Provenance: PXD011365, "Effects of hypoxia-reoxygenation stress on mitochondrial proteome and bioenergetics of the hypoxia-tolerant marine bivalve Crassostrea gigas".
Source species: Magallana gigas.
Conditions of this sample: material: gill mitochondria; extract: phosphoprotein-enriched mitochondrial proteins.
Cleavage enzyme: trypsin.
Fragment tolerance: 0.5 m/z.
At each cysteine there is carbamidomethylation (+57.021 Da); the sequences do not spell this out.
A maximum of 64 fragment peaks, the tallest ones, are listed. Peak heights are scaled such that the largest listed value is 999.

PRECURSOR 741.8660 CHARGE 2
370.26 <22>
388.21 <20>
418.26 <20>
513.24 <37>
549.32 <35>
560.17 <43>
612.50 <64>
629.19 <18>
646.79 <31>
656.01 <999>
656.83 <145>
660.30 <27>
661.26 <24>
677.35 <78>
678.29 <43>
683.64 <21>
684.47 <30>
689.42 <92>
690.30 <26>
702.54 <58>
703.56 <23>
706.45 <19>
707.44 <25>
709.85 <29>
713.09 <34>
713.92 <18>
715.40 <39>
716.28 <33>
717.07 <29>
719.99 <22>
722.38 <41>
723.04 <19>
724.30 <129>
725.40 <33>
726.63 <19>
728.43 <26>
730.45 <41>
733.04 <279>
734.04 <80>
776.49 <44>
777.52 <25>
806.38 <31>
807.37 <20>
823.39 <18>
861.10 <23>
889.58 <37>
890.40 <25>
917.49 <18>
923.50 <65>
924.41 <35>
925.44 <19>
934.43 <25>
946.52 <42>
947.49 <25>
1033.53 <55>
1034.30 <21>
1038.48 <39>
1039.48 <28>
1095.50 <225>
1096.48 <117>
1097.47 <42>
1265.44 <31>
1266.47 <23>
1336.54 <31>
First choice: GDSKGDFVQMTVAK
Confidence: 0.99
Mods: none; Formula: C63H103N17O22S; Calculated monoisotopic mass: 1481.7184 Da; Intensity explained: 61%; Cleavages seen: 9 of 13; Precursor neutral mass: 1481.717 Da; Order not shown by the fragments: G1-D2, S3-K4, T11-A13
Peak annotations: 370.26 = b4-H2O; 388.21 = b4; 418.26 = y4; 549.32 = y5; 560.17 = b6; 656.01 = y12++; 660.30 = y6-NH3; 677.35 = y6; 678.29 = y6 13C; 689.42 = b7-H2O; 733.04 = p-H2O++; 776.49 = y7; 777.52 = y7 13C; 806.38 = b8; 807.37 = b8 13C; 923.50 = y8; 924.41 = y8 13C; 934.43 = b9; 1038.48 = y9; 1039.48 = y9 13C; 1095.50 = y10; 1096.48 = y10 13C; 1336.54 = b13